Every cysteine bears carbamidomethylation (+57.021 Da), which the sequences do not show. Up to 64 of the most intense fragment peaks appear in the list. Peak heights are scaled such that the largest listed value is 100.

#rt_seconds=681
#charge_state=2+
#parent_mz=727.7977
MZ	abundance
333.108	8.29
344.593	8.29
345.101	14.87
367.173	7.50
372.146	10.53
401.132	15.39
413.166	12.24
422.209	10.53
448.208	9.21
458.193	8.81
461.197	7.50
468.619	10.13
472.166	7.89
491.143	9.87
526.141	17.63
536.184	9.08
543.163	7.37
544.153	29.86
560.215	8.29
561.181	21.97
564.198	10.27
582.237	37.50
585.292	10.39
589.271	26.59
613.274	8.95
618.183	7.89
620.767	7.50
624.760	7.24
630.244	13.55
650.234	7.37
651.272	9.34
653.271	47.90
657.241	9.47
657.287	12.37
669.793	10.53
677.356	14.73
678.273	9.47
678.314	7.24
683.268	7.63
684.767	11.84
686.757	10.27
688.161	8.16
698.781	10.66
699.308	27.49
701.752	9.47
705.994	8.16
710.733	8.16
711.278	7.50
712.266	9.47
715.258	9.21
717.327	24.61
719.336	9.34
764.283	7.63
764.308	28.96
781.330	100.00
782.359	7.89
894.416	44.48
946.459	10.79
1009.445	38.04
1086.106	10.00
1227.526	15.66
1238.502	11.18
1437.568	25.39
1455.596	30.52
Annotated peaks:
422.21,y4
582.24,y5
653.27,y6
781.33,y7
894.42,y8
1009.45,y9
1238.50,y11
561.18,b5
764.31,y7-NH3
543.16,b5-H2O
544.15,b5-NH3
657.24,b6-NH3
345.10,int DND
Call: SEDNDIQACGM(ox)AK [firm, 99%]
Molecular formula: C55H91N17O25S2
Calculated mass: 1453.5813 Da
Mass error: -0.3 ppm
Bonds covered: 7 of 12
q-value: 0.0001
Observed mass: 1453.581 Da

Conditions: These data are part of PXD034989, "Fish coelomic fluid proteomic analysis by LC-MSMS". enzyme=trypsin. Note that the instrument was timsTOF Pro.